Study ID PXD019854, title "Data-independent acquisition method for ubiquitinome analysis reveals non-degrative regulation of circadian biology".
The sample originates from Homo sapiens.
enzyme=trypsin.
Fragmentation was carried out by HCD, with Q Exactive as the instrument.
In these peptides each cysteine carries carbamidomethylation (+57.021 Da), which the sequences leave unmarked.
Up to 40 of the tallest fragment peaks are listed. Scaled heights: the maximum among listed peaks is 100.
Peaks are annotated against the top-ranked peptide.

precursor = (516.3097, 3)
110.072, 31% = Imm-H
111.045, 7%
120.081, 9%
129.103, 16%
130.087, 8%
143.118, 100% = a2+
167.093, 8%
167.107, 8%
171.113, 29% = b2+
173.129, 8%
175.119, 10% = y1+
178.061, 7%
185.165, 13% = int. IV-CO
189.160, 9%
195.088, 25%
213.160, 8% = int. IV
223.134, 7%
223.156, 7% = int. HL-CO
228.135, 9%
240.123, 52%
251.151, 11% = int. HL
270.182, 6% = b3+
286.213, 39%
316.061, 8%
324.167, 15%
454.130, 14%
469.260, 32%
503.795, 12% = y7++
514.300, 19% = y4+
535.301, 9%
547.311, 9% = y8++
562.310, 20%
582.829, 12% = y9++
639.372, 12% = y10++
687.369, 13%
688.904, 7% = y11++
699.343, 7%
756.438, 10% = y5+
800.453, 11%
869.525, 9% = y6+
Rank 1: GIVLASHLK[+114.0429]PLER
Match confidence: secure
PTMs: a diglycine remnant of ubiquitin on K9; Chemical formula: C69H119N21O19; Observed mass: 1545.907 Da; Order not fixed by the main ion series: G1-I2, P10-E12